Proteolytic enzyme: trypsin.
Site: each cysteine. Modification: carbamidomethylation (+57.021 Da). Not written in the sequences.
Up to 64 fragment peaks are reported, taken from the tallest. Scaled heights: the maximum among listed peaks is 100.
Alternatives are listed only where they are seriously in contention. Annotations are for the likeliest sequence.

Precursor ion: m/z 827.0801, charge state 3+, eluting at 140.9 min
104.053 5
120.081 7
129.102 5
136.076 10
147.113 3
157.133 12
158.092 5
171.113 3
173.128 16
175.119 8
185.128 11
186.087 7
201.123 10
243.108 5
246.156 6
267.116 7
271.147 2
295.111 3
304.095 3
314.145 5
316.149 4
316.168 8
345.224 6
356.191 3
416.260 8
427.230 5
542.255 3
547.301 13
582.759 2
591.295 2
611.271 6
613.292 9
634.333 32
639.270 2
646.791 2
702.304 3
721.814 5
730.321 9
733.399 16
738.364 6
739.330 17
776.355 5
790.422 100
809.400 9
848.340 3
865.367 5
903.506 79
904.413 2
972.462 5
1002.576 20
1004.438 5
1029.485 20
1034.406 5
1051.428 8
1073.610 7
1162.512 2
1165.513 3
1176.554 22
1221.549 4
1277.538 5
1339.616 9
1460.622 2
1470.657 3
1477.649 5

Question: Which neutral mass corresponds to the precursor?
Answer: First m/z − 1.00728, then × 3: 2478.218 Da.

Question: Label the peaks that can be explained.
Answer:
* 175.12 = y1
* 246.16 = y2
* 345.22 = y3
* 416.26 = y4
* 547.30 = y5
* 634.33 = y6
* 733.40 = y7
* 790.42 = y8
* 903.51 = y9
* 1002.58 = y10
* 1073.61 = y11
* 201.12 = b2
* 316.15 = b3
* 702.30 = b7
* 865.37 = b8
* 1051.43 = b10
* 1477.65 = b15
* 158.09 = y1-17
* 848.34 = b8-17
* 1034.41 = b10-17
* 1460.62 = b15-17
* 173.13 = a2
* 171.11 = int LG
* 186.09 = int AN
* 243.11 = int GAN
* 314.15 = int GANA
* 356.19 = int LGAN
* 104.05 = immonium M
* 136.08 = immonium Y

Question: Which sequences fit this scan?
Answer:
1. SLDGTNNYGELGANAVLGVSMAVAR (99%)

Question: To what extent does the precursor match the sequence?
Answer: Error +0.5 ppm vs. calculated m/z 827.0797.

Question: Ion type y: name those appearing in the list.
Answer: y1, y2, y3, y4, y5, y6, y7, y8, y9, y10 and y11.